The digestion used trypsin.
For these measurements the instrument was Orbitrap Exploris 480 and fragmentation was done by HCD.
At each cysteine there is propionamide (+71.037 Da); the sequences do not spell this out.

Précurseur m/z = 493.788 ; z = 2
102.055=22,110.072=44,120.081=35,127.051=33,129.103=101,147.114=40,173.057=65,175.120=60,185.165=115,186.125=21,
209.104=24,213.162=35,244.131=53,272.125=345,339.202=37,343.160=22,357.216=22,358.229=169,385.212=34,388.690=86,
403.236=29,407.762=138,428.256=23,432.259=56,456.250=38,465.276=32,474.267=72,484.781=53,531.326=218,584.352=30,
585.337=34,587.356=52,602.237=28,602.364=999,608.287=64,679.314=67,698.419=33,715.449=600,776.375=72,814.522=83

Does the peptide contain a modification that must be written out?
No, nothing to report.

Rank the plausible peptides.
GDVIAVREK
Conf.: 99%

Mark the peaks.
mz,ion
102.055,immonium E
129.103,y(1)-H2O
147.114,y(1)
173.057,b(2)
185.165,internal VI-CO
213.162,internal VI
244.131,a(3)
272.125,b(3)
357.216,a(4)
358.229,y(6) 2+
385.212,b(4)
407.762,y(7) 2+
428.256,a(5)
432.259,y(3)
456.250,b(5)
465.276,y(8) 2+
484.781,precursor-H2O 2+
531.326,y(4)
584.352,y(5)-H2O
585.337,y(5)-NH3
602.364,y(5)
698.419,y(6)-NH3
715.449,y(6)
814.522,y(7)

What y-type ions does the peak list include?
y1, y3, y4, y5, y6, y7 and y8.

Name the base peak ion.
m/z 602.364 is due to y(5), that is, the last 5 residues (AVREK), charge 1+.

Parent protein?
Small ribosomal subunit protein uS4 (rpsD, A0A1M6GAD1, Desulfofundulus thermosubterraneus), residues 142 to 150.